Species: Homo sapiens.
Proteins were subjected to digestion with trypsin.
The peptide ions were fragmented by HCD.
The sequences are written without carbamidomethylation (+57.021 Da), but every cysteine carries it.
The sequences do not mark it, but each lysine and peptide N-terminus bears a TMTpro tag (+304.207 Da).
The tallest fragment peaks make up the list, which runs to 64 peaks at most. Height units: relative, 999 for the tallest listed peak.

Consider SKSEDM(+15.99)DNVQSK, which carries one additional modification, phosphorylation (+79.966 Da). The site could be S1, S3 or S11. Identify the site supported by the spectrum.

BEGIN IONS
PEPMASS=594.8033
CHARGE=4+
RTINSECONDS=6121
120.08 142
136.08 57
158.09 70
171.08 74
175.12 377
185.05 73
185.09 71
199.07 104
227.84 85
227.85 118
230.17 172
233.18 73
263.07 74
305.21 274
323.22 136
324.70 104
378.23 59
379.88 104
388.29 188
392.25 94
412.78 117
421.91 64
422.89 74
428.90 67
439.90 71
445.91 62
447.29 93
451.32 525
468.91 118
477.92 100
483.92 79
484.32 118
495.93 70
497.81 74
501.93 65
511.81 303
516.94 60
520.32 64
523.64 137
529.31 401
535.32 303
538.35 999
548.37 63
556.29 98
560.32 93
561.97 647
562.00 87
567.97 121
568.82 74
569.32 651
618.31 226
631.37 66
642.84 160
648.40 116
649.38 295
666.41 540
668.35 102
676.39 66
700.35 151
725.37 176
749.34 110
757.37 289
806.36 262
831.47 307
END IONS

The site turns out to be S3: SKS(+79.97)EDM(+15.99)DNVQSK. Looking at b1 at 392.25 and b2++ at 412.78, the match is with S3, not with S1. S3, not S11, is consistent with y2 at 538.35, y3 at 666.41 and b8++ at 806.36.

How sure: 95%
Annotated peaks: 263.07: DM(+15.99) internal | 305.21: cleaved tag | 324.70: y3-H2O++ | 392.25: b1 | 412.78: b2++ | 447.29: b3-H3PO4++ | 451.32: y1 | 511.81: b4-H3PO4++ | 538.35: y2 | 569.32: b5-H3PO4++ | 618.31: b5++ | 642.84: b6-H3PO4++ | 648.40: y3-H2O | 649.38: y3-NH3 | 666.41: y3 | 700.35: b7-H3PO4++ | 749.34: b7++ | 757.37: b8-H3PO4++ | 806.36: b8++